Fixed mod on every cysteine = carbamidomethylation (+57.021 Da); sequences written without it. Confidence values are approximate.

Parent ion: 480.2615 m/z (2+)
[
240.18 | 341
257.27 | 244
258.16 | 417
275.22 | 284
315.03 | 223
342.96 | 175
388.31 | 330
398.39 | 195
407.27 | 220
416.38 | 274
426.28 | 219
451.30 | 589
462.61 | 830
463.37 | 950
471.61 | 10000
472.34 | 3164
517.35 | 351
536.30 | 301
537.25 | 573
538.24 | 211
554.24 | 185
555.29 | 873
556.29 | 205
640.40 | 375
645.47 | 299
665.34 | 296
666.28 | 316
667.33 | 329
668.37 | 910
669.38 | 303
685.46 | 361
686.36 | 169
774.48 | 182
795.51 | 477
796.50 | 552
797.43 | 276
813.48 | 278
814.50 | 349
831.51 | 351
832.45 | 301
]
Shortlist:
1) QGEKEIQK | 99%
Modified residues: none
Calculated mass: 958.5084 Da
Precursor error: +0.1 ppm
Intensity explained: 66%
Backbone bonds with an ion: 6 of 7
Stretches of unproven order: Q7-K8
Peaks accounted for:
- y2-H2O, 257.27
- y2-NH3, 258.16
- y2, 275.22
- y3, 388.31
- y7++, 416.38
- b4-NH3, 426.28
- parent-H2O++, 471.61
- y4, 517.35
- b5-H2O, 554.24
- b5-NH3, 555.29
- b5-NH3 isotope, 556.29
- y5, 645.47
- b6-H2O, 667.33
- b6-NH3, 668.37
- b6-NH3 isotope, 669.38
- b6, 685.46
- b6 isotope, 686.36
- y6, 774.48
- b7-H2O, 795.51
- b7-NH3, 796.50
- b7-NH3 isotope, 797.43
- y7-NH3, 814.50
- y7, 831.51

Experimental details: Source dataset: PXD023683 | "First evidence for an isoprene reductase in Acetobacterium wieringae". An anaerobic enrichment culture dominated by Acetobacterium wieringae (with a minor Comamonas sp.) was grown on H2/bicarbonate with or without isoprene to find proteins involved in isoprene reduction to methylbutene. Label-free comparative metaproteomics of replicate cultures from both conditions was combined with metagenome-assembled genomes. Sample details: organism: enrichment culture (Acetobacterium wieringae and Comamonas sp.); material: cells; medium: H2/bicarbonate minimal medium; treatment: isoprene; time: 10 days. Digestion: trypsin. For these measurements the instrument was Orbitrap Fusion Lumos and fragmentation was done by HCD. Fragments were measured at unit resolution, so match them within 0.5 m/z.